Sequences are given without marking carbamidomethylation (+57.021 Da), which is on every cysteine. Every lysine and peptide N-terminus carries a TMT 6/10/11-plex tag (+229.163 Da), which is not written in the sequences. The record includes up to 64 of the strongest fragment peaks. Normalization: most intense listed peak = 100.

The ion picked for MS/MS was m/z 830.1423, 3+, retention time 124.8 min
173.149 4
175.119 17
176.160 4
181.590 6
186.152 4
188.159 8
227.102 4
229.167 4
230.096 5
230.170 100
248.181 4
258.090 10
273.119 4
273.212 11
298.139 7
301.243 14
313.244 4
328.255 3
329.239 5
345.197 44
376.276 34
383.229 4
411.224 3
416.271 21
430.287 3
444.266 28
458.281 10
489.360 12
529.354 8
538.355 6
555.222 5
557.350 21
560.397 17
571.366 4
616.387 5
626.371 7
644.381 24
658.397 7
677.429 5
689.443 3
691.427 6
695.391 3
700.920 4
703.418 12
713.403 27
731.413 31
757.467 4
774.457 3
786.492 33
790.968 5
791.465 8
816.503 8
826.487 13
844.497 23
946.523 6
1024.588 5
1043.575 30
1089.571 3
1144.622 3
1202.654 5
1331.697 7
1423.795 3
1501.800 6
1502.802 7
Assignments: PE internal = 227.102, PC-28 internal = 230.096, intact tag = 230.170, PC internal = 258.090, PEA internal = 298.139, b1 = 345.197, y1 = 376.276, PEAI internal = 411.224, a2 = 416.271, b2 = 444.266, y2 = 489.360, a3 = 529.354, PCPEA internal = 555.222, b3 = 557.350, y3 = 560.397, a4 = 616.387, b4-18 = 626.371, b4 = 644.381, y4 = 689.443, y8^2 = 700.920, a5 = 703.418, b5-18 = 713.403, b5 = 731.413, y5 = 786.492, a6 = 816.503, b6-18 = 826.487, b6 = 844.497, y6 = 946.523, b8-64 = 1024.588, y7 = 1043.575
Peptide call: DVLSSLPM[Oxidation]KPCPEAIK
Probability correct: 99%
Alternative assignments: -
Modifications: oxidation on M8
Chemical formula: C102[13C]12H193N22[15N]3O31S2
Monoisotopic mass: 2487.4049 Da
Intensity explained: 74%
Observed mass: 2487.405 Da
Order not fixed by the main ion series: P7-M8

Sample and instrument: The analysed material came from Sus scrofa domesticus. Sample details: material: lung tissue; tmt mix: control and hydrogen sulfide inhalation lung samples; fraction: fraction 4. The protein sample was treated with trypsin for digestion. Data were collected with HCD fragmentation on Orbitrap Fusion Lumos.